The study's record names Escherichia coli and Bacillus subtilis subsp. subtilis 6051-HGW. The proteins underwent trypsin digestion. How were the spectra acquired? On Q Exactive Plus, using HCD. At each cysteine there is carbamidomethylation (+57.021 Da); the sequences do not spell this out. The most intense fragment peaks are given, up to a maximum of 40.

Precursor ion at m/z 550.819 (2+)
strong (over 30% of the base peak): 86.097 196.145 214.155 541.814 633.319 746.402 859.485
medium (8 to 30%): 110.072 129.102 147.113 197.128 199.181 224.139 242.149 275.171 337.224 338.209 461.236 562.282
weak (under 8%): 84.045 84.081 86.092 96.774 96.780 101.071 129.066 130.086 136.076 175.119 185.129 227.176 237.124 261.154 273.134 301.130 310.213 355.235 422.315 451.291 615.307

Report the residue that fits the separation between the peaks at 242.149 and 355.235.
Between the peaks lies a gap of 113.086, matching leucine or isoleucine (L/I), for which the residue mass is 113.084.

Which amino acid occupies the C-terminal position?
That is lysine (K).

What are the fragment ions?
86.10 = L/I immonium; 633.32 = y7+; 859.49 = y9+; 214.16 = a2+; 541.81 = precursor-H2O++; 746.40 = y8+; 224.14 = b2-H2O+; 562.28 = y6+; 242.15 = b2+; 461.24 = y5+; 337.22 = b3-H2O+; 129.10 = y1-H2O+; 275.17 = y3+; 338.21 = b3-NH3+; 147.11 = y1+; 199.18 = internal-II-CO; 129.07 = internal-GA; 355.24 = b3+; 84.08 = K-NH3 immonium; 615.31 = y7-H2O+; 451.29 = b4-NH3+; 101.07 = a1+; 273.13 = y6-NH3++; 227.18 = internal-II; 84.05 = E-H2O immonium; 185.13 = internal-IA; 130.09 = y1-NH3+

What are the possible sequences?
QIIIATGEGAK
Assignment confidence: 99%
Other possibilities: none

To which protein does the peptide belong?
Alkyl hydroperoxide reductase subunit F (ahpF, P35340, Escherichia coli), residues 496 to 506.

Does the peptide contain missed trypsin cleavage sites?
Zero missed sites.

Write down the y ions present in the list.
y1, y3, y5, y6, y7, y8 and y9.